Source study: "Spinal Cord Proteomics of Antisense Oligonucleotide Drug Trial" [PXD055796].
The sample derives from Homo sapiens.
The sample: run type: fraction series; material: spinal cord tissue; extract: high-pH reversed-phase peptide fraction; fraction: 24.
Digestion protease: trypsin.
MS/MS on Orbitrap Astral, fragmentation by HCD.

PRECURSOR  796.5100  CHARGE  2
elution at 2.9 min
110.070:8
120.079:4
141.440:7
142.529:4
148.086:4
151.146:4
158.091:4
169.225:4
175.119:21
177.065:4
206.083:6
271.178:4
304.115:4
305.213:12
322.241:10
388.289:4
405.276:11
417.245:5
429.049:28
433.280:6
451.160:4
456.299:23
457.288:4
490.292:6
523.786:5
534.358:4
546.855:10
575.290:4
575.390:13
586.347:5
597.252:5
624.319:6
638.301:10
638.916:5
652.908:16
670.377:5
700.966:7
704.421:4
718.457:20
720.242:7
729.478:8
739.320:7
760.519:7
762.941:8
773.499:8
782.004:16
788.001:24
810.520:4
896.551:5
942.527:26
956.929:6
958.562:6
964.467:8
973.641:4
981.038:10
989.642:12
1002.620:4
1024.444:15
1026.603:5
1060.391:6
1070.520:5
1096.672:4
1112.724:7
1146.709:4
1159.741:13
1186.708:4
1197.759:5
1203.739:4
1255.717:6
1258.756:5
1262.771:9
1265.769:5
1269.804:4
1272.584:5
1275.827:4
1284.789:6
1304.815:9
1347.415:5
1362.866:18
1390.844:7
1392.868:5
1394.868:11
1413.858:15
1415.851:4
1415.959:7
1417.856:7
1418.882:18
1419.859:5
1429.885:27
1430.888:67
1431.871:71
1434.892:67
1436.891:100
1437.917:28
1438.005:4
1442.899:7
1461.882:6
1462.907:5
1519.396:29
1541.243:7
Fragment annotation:
* 175.119 = y1 +R
* 456.299 = y4 +PAI
* 989.642 = y6 +TK(tmtpro)
* 1159.741 = y8 +GI
* 433.280 = b1 +(tmtpro)-Q
* 490.292 = b2 +G
* 704.421 = b4 +IT
* 1304.815 = b7 +K(tmtpro)PA
* 652.908 = b7²⁺
* 158.091 = y1-NH3
* 271.178 = y2-NH3
* 586.347 = b3-NH3
* 405.276 = a1
* 575.390 = a3
* 788.001 = precursor-NH3²⁺
* 305.213 = intact tag
Candidate: (tmtpro)-QGITK(tmtpro)PAIR - likely
Precursor neutral mass: 1591.005 Da